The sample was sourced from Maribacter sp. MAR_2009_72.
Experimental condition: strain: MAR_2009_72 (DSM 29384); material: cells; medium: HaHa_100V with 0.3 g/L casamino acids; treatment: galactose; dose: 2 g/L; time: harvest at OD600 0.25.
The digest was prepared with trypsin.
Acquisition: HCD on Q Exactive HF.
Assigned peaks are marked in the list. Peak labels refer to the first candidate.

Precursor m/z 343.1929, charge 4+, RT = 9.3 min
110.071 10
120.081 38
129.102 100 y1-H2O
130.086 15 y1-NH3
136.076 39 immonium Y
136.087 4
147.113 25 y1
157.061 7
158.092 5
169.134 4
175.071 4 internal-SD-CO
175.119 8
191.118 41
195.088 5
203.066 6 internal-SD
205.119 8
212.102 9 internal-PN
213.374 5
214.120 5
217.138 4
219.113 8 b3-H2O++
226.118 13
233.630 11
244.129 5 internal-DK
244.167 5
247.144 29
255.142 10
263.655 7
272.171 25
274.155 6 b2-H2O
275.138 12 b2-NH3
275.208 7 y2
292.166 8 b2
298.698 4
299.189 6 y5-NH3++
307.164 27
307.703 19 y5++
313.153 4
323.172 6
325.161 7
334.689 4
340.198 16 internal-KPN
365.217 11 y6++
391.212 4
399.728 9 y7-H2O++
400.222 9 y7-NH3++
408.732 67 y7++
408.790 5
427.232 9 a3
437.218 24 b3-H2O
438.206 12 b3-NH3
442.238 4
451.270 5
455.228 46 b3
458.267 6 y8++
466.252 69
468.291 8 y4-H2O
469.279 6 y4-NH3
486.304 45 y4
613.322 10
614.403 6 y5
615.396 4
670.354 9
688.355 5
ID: KYYVSDKPNKK
Match probability: 99%
Modifications: none; Elemental formula: C63H100N16O18; Precursor mass error: +1.7 ppm; Share of listed intensity explained: 57%; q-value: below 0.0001; Measured neutral mass: 1368.742 Da